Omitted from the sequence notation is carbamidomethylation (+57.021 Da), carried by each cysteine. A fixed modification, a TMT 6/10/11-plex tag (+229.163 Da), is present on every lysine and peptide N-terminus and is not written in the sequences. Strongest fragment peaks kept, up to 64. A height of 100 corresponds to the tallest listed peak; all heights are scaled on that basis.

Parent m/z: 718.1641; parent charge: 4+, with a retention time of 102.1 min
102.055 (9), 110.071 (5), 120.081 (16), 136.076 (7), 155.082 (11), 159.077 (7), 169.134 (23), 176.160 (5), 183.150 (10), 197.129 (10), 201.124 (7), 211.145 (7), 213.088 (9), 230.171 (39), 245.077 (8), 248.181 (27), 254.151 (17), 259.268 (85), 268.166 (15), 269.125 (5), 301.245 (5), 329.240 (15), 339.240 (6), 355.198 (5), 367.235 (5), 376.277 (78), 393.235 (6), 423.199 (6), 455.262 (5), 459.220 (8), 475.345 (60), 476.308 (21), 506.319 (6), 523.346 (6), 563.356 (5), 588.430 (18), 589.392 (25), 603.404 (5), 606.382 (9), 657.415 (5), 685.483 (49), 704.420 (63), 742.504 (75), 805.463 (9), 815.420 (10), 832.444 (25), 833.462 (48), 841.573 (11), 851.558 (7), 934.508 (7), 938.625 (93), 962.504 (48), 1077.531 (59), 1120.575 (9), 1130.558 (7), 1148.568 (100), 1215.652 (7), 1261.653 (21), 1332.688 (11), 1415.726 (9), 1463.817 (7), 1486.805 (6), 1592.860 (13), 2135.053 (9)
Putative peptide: VFLDEEN(+0.98)AIATVQTGIPVGPLVK
Match confidence: 99%
Alternative assignments: none found
Modifications: deamidation on N7 | Formula: C126[13C]8H219N27[15N]2O39 | Precursor mass error: +0.7 ppm | Backbone bonds with an ion: 17 of 22 | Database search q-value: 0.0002 | Protein: Uncharacterized FAD-linked oxidoreductase YvdP (yvdP, O06997) | Taxon: Bacillus subtilis | Observed mass: 2868.627 Da | Order not shown by the fragments: T11-I16
Fragment ions:
102.055 9 imm. E
110.071 5 ?
120.081 16 imm. F
136.076 7 ?
155.082 11 int(GP)
159.077 7 int(TG)
169.134 23 int(PV-CO)
176.160 5 ?
183.150 10 int(IP-CO)
197.129 10 int(PV)
201.124 7 int(TV)
211.145 7 int(IP)
213.088 9 ?
230.171 39 tag ion
245.077 8 int(DE)
248.181 27 ?
254.151 17 int(PVG)
259.268 85 ?
268.166 15 int(GIP)
269.125 5 ?
301.245 5 a1
329.240 15 b1
339.240 6 ?
355.198 5 ?
367.235 5 int(GIPV)
376.277 78 y1
393.235 6 ?
423.199 6 ?
455.262 5 ?
459.220 8 ?
475.345 60 y2
476.308 21 b2
506.319 6 ?
523.346 6 ?
563.356 5 int(PVGPLV)
588.430 18 y3
589.392 25 b3
603.404 5 ?
606.382 9 ?
657.415 5 ?
685.483 49 y4
704.420 63 b4
742.504 75 y5
805.463 9 a5
815.420 10 ?
832.444 25 ?
833.462 48 b5
841.573 11 y6
851.558 7 ?
934.508 7 a6
938.625 93 y7
962.504 48 b6
1077.531 59 b7
1120.575 9 a8
1130.558 7 b8-H2O
1148.568 100 b8
1215.652 7 ?
1261.653 21 b9
1332.688 11 b10
1415.726 9 b11-H2O
1463.817 7 ?
1486.805 6 ?
1592.860 13 ?
2135.053 9 ?

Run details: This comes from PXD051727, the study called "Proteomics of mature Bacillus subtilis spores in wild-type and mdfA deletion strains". The sample material stems from Bacillus subtilis PY79. Recorded for this sample: strain: PY79; material: mature spores; extract: high pH reversed-phase peptide fraction; fraction: 4. The proteins were cleaved with trypsin. The mass spectrometer was Orbitrap Fusion.